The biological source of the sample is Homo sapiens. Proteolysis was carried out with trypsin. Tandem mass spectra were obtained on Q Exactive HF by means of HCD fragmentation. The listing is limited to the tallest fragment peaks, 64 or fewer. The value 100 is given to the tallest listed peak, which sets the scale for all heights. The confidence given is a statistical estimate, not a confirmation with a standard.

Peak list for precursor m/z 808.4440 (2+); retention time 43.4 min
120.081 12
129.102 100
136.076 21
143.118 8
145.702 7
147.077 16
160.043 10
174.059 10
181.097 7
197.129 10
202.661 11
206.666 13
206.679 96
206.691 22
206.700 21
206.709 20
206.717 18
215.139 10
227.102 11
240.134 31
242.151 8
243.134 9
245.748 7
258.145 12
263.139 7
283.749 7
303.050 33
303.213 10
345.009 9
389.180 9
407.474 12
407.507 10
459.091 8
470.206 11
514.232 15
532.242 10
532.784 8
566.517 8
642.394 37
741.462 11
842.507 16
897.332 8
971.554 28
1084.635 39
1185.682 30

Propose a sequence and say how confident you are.
[Acetyl]-MEKTLETVPLERK
Assignment confidence: very high, 99%

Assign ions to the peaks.
129.10  y1-H2O
1084.64  y9
642.39  y5
1185.68  y10
971.55  y8
842.51  y7
514.23  b4-H2O
741.46  y6
303.21  y2
532.24  b4
174.06  b1